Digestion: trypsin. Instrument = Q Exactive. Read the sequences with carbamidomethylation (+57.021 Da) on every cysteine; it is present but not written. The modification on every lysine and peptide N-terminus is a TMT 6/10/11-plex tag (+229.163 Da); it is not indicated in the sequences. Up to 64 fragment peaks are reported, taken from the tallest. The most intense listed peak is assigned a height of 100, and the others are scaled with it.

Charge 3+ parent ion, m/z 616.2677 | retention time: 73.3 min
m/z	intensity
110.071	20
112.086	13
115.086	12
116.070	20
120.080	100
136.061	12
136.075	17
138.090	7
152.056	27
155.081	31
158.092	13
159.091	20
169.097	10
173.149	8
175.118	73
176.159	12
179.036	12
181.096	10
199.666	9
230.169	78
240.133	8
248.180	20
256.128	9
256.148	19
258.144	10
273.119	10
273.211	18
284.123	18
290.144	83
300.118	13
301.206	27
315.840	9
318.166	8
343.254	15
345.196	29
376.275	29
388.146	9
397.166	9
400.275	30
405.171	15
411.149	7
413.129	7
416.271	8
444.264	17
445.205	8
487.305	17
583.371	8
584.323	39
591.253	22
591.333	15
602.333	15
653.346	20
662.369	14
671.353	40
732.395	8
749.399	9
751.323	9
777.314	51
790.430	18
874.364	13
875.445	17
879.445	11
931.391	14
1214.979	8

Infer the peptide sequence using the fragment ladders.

Since the precursor at m/z 616.2677 has charge 3+, its neutral mass is 1845.781 Da.

y ladder (C-terminus first), start = water + proton (19.018):
y1 175.118: +156.100 = R
y2 290.144: +115.026 = D
y3 405.171: +115.027 = D
y4 591.253: +186.082 = W
y? 777.314: +186.061 = a gap (could be W, or A + D, or E + G, in either order)
y? 874.364: +97.050 = P
y? 931.391: +57.027 = G
Subtracting the last y ion from MH+: 915.40 = residues not identified by this step

b series, reading in from the N-terminus, initial value a proton (1.007):
b1 301.206: +300.199 = A with the terminal +229.16
b2 400.275: +99.069 = V
b3 487.305: +87.030 = S
b4 602.333: +115.028 = D

Joining the ladders at b 602.333 and y 931.391: 314.07 = residues not identified by this step

These singly charged ions give only part of the sequence: AVSD(314.07 Da)GP(186.061 Da)WDDR.

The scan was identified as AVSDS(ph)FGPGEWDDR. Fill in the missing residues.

314.07 Da is S(ph)F, whose residues add up to 314.067.
186.061 Da is GE, whose residues add up to 186.064.
The peptide's calculated mass is 1845.777 Da.

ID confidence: high, 95%
Fragment annotation: 175.118 is y1 +R; 290.144 is y2 +D; 405.171 is y3 +D; 591.253 is y4 +W; 777.314 is y6 +GE; 874.364 is y7 +P; 931.391 is y8 +G; 301.206 is b1 +A; 400.275 is b2 +V; 487.305 is b3 +S; 602.333 is b4 +D; 158.092 is y1-NH3; 273.119 is y2-NH3; 388.146 is y3-NH3; 584.323 is b4-H2O; 671.353 is b5-H3PO4; 751.323 is b5-H2O; 875.445 is b7-H3PO4; 273.211 is a1; 155.081 is GP internal; 284.123 is PGE internal; 112.086 is imm(R-NH3); 120.080 is imm(F); 159.091 is imm(W); 230.169 is whole tag